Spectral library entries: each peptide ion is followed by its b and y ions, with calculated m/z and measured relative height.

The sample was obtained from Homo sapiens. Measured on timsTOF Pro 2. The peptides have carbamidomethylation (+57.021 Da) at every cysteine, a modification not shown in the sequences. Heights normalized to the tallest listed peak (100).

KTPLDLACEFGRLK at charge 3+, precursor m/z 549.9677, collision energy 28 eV
455.234 50 y7 2+
473.319 47 y4
490.753 55 y8 2+
547.295 30 y9 2+
555.314 18 b5
604.808 37 y10 2+
620.388 29 y5
661.350 59 y11 2+
668.398 16 b6
694.853 35 b12 2+
709.877 100 y12 2+
739.435 26 b7
749.430 24 y6
751.395 27 b13 2+
760.401 35 y13 2+
899.466 19 b8
909.461 15 y7
980.498 34 y8
1093.582 21 y9
1175.577 26 b10
1208.609 12 y10

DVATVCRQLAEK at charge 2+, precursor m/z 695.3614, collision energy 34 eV
276.155 84 y2
347.193 55 y3
387.187 98 b4
486.256 9 b5
588.335 57 y5
646.286 92 b6
744.436 89 y6
802.388 19 b7
904.467 75 y7
930.446 72 b8
1003.535 60 y8
1043.530 71 b9
1104.583 59 y9
1114.567 100 b10
1175.620 77 y10
1243.610 86 b11

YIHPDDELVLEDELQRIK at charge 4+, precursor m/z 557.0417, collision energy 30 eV
260.197 42 y2
414.214 57 b3
451.259 37 y7 2+
515.780 100 y8 2+
544.357 41 y4
572.322 82 y9 2+
621.856 41 y10 2+
657.441 48 y5
678.398 41 y11 2+
741.320 22 b6
786.483 28 y6
870.363 62 b7
901.510 28 y7
983.447 38 b8
1030.553 38 y8
1082.515 22 b9
1143.637 21 y9

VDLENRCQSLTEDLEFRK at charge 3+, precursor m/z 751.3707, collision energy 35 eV
328.187 12 b3
346.708 23 y5 2+
364.190 22 b6 2+
404.222 23 y6 2+
444.206 18 b7 2+
450.282 30 y3
457.229 18 b4
468.743 22 y7 2+
508.235 16 b8 2+
519.267 17 y8 2+
551.751 100 b9 2+
571.272 10 b5
575.809 22 y9 2+
579.325 62 y4
608.293 21 b10 2+
619.325 1 y10 2+
658.817 30 b11 2+
683.354 12 y11 2+
692.409 32 y5
723.338 3 b12 2+
727.373 26 b6
763.369 8 y12 2+
780.852 15 b13 2+
807.436 42 y6
837.394 18 b14 2+
841.420 14 y13 2+
887.404 13 b7
898.441 26 y14 2+
901.915 12 b15 2+
936.479 51 y7
962.963 52 y15 2+
975.449 13 b16 2+
1015.463 34 b8
1019.505 55 y16 2+
1037.526 66 y8
1053.500 18 b17 2+
1077.018 39 y17 2+
1102.495 21 b9
1150.610 16 y9
1215.579 18 b10
1237.642 5 y10
1316.626 13 b11
1365.701 7 y11
1445.669 10 b12
1560.696 4 b13

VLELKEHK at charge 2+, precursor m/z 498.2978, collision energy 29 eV
284.172 50 y2
342.202 31 b3
413.214 20 y3
541.309 65 y4
583.381 18 b5
654.393 75 y5
712.424 21 b6
783.436 100 y6
849.483 23 b7
896.520 30 y7

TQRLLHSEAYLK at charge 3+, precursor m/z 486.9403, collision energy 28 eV
260.197 37 y2
312.174 14 y5 2+
375.224 49 b6 2+
386.215 40 b3
424.219 40 y7 2+
483.262 35 b8 2+
494.297 21 y4
499.299 15 b4
518.780 100 b9 2+
600.312 40 b10 2+
612.383 20 b5
615.354 21 y10 2+
623.340 23 y5
710.372 49 y6
749.442 34 b6
847.431 13 y7
1036.553 28 b9

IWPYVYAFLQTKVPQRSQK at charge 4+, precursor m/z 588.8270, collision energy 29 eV
300.171 76 b2
397.223 100 b3
646.363 66 y5
656.888 72 y11 2+
743.416 40 y6
765.941 85 y13 2+
847.473 83 y14 2+
893.456 39 b7
897.007 50 y15 2+
978.539 45 y16 2+

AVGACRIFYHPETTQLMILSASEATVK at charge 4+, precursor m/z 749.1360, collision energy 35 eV
299.171 33 b4
418.266 31 y4
453.251 34 y9 2+
547.309 51 y5
588.293 39 b10 2+
634.341 35 y6
705.378 24 y7
792.410 100 y8
802.388 14 b14 2+
866.417 70 b15 2+
905.494 64 y9
922.959 95 b16 2+
988.479 79 b17 2+
1018.578 23 y10
1038.519 28 b9
1045.021 31 b18 2+
1060.041 41 y19 2+
1101.564 20 b19 2+
1149.618 13 y11

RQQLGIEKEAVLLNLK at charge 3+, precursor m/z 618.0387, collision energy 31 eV
260.197 34 y2
285.167 57 b2
374.240 60 y3
413.226 62 b3
487.324 44 y4
514.329 93 y9 2+
526.310 66 b4
541.801 72 b9 2+
577.320 19 b10 2+
583.331 54 b5
600.408 76 y5
683.396 75 b12 2+
696.415 92 b6
699.476 62 y6
739.938 42 b13 2+
770.513 65 y7
796.960 69 b14 2+
825.458 49 b7
853.502 85 b15 2+
899.556 48 y8
953.553 100 b8
1027.651 64 y9
1082.595 44 b9
1156.694 31 y10
1252.701 51 b11